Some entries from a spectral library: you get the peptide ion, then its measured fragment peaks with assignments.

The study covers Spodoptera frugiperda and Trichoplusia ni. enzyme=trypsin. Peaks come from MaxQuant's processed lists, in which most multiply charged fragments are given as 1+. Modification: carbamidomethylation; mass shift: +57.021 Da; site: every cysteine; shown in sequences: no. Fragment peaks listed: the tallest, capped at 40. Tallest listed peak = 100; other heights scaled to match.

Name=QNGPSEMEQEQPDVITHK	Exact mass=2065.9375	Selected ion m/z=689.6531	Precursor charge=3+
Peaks
213.087=5 [int PD]
226.082=6 [b2-NH3]
239.115=5 [int TH]
240.098=8 [int EQ-H2O]
241.081=5
258.108=11 [int EQ]
261.091=5 [int EM]
266.162=5 [y2-H2O]
284.172=14 [y2]
312.157=4 [int PDV]
335.136=6
385.220=18 [y3]
450.162=5
498.304=12 [y4]
578.220=7
579.208=6
595.248=7 [b6-H2O]
596.236=9 [b6-NH3]
597.375=12 [y5]
613.258=9 [b6]
663.348=4 [int PDVITH]
709.257=5
712.400=9 [y6]
726.282=13 [b7-H2O]
744.302=5 [b7]
791.441=6 [y7-H2O]
809.453=100 [y7]
855.325=7 [b8-H2O]
856.317=6 [b8-NH3]
873.339=6 [b8]
920.488=24 [y8-NH3]
937.507=5 [y8]
983.391=7 [b9-H2O]
1031.519=5
1066.553=8 [y9]
1113.422=4 [b10-NH3]
1162.529=6
1177.583=5 [y10-NH3]
1361.707=4
1377.715=7
Match probability: 0.99

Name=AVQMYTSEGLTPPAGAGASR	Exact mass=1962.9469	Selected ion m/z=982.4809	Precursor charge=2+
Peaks
136.076=1 [immonium Y]
143.118=3 [a2]
171.113=5 [b2]
175.119=1 [y1]
178.210=2
226.119=4 [int PAG]
260.107=4 [int QM]
267.117=1
299.171=22 [b3]
315.203=19
339.201=2
390.210=3 [y4]
423.173=1
430.214=7 [b4]
454.230=5
455.234=15
507.200=1
518.268=5 [y6]
593.273=2 [b5]
686.359=6 [y8]
723.380=2
765.398=4 [y9-H2O]
766.390=7 [y9-NH3]
768.422=1
769.431=9
770.431=16
783.411=100 [y9]
840.434=3
869.494=2
884.460=33 [y10]
892.393=2 [b8-H2O]
997.544=7 [y11]
1054.562=34 [y12]
1183.610=14 [y13]
1227.620=3
1270.629=17 [y14]
1298.631=1
1371.685=28 [y15]
1534.758=16 [y16]
1665.763=9
Match probability: 0.99

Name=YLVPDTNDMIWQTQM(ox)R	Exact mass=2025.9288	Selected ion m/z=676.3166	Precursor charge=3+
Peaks
136.076=24 [immonium Y]
159.092=50 [immonium W]
170.060=9
175.120=10 [y1]
178.211=7
213.087=13 [int PD]
249.160=48 [a2]
277.155=85 [b2]
298.119=7
314.139=17
322.155=5 [y2]
331.162=5 [y5-H2O^2]
376.223=7 [b3]
386.214=6 [y3-CH4SO]
428.179=10 [int PDTN]
450.214=12 [y3]
487.262=31 [y4-CH4SO]
504.319=21
525.194=12
526.186=7
543.206=68 [int PDTND]
551.261=49 [y4]
598.291=11
615.320=43 [y5-CH4SO]
657.216=14
661.304=6 [y5-H2O]
662.300=10 [y5-NH3]
674.249=19 [int PDTNDM]
679.319=45 [y5]
770.308=6
787.334=18
801.400=98 [y6-CH4SO]
831.356=11
848.379=14 [y6-NH3]
865.400=100 [y6]
914.485=25 [y7-CH4SO]
918.423=19 [b8]
950.401=7
978.482=22 [y7]
1049.458=14 [b9]
Match probability: 0.99